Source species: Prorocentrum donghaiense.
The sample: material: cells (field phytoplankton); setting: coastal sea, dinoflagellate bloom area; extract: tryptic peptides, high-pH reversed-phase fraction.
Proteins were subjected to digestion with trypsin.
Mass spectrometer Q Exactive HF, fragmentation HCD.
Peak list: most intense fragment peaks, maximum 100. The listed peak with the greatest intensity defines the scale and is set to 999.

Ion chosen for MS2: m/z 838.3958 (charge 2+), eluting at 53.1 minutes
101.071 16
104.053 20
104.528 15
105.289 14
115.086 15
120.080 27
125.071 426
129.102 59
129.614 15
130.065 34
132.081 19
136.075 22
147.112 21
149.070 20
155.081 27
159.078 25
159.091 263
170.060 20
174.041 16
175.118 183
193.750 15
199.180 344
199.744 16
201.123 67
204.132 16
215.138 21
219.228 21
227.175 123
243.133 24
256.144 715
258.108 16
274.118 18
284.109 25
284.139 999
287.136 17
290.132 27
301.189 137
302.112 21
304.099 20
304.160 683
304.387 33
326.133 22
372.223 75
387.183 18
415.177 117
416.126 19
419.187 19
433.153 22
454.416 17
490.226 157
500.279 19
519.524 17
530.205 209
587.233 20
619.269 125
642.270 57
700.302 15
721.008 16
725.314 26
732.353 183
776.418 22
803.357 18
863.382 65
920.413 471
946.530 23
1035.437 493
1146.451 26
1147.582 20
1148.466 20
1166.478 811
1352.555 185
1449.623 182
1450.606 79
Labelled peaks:
- y1 +R, 175.118
- y2 +E, 304.160
- y3 +D, 419.187
- y4 +A, 490.226
- y5 +E, 619.269
- y6 +L, 732.353
- y7 +M, 863.382
- y8 +G, 920.413
- y9 +D, 1035.437
- y10 +M, 1166.478
- y11 +W, 1352.555
- y12 +P, 1449.623
- y12^2+, 725.314
- b2 +LL, 227.175
- y2-17, 287.136
- y10-18, 1148.466
- a2, 199.180
- internal-LE-28, 215.138
- internal-LE, 243.133
- internal-PW-28, 256.144
- internal-PW, 284.139
- internal-PWM, 415.177
- internal-WMD, 433.153
- internal-PWMD, 530.205
- Imm-M, 104.053
- Imm-W, 159.091
Sequences that fit:
1) LLPWMDGMLEADER, probability 0.99
PTMs: none; Formula: C73H114N18O23S2; Theoretical neutral mass: 1674.7746 Da; Error: +1.5 ppm; Matched intensity: 79%; Backbone bonds with an ion: 12 of 13; Protein: fructose-bisphosphate aldolase (PCOR1329_LOCUS15955, A0ABN9QY44); Residues: 465-478; Peptide ends: one end was not made by the enzyme; Order not shown by the fragments: none